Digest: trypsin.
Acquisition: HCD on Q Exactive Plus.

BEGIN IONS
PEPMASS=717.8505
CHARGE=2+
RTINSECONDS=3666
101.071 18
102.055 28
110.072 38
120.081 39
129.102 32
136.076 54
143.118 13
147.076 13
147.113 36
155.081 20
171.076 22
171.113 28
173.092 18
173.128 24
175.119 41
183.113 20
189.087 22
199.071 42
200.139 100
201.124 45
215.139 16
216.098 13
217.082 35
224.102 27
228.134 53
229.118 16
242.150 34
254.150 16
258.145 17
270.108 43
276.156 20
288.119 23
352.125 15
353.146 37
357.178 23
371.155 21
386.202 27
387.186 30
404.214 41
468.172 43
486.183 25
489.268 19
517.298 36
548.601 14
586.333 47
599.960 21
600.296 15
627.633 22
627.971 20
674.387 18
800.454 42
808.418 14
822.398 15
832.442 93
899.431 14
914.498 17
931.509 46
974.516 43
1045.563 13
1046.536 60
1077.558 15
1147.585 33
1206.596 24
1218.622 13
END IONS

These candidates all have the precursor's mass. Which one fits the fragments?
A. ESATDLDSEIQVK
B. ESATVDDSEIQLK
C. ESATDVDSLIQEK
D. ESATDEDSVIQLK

ESATDVDSLIQEK, labeled C. Counting the matched b and y ions gives 7 for A, 7 for B, 11 for C and 7 for D.

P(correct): 99%
Interpreted peaks: {"101.07": "imm Q", "102.06": "a(1)", "129.10": "y(1)-H2O", "147.11": "y(1)", "189.09": "a(2)", "199.07": "b(2)-H2O", "217.08": "b(2)", "258.15": "y(2)-H2O", "270.11": "b(3)-H2O", "276.16": "y(2)", "288.12": "b(3)", "371.16": "b(4)-H2O", "386.20": "y(3)-H2O", "387.19": "y(3)-NH3", "404.21": "y(3)", "486.18": "b(5)-H2O", "517.30": "y(4)", "832.44": "y(7)", "931.51": "y(8)", "1046.54": "y(9)", "1147.59": "y(10)", "1218.62": "y(11)"}
Likely interfering peptide: NIEYNPTINIDK/2 at m/z 717.37, with b(2) 228.13, b(3) 357.18, y(4) 489.27, y(7) 800.45, y(8) 914.50, y(9) 1077.56, y(10) 1206.60